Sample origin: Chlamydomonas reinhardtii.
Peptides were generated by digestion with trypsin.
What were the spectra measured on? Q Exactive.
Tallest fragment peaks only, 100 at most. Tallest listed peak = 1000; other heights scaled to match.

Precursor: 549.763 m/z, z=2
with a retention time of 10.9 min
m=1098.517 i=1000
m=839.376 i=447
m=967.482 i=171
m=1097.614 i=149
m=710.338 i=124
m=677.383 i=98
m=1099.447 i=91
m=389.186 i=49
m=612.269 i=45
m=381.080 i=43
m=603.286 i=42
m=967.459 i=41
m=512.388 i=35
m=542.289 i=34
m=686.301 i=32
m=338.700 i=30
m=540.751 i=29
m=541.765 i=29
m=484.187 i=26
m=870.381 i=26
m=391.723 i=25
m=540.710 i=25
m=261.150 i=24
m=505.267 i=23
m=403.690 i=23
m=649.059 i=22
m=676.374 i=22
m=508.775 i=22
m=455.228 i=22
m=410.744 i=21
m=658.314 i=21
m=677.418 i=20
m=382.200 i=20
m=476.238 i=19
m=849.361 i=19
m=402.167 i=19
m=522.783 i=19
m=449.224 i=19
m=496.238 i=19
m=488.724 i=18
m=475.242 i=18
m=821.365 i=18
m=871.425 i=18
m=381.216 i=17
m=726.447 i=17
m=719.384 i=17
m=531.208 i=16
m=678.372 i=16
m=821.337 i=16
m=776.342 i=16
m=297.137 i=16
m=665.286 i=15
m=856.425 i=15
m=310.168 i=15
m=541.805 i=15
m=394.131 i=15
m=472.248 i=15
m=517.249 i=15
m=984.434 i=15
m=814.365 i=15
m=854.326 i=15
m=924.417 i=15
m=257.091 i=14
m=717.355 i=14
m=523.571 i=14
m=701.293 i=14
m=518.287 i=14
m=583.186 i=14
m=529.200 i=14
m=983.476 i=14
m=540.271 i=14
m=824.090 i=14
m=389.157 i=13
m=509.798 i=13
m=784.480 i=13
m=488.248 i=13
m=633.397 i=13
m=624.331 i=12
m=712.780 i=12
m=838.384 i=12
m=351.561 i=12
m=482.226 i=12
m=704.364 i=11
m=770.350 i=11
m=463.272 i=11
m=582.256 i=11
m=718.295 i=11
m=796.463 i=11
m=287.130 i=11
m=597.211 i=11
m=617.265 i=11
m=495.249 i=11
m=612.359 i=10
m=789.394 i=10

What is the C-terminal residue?
Lysine, written K.

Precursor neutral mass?
(m/z − 1.00728) × 2 = 1097.511 Da.

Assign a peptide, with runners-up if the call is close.
MKEVDDAYK
Confidence in the match: very high, 99%

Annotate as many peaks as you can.
297.137 y5-H2O²⁺ | 381.216 y3 | 389.186 b3 | 475.242 y8-H2O²⁺ | 488.248 b4 | 496.238 y4 | 540.751 parent-H2O²⁺ | 603.286 b5 | 701.293 b6-NH3 | 710.338 y6 | 718.295 b6 | 821.365 y7-H2O | 839.376 y7 | 967.482 y8 | 1098.517 parent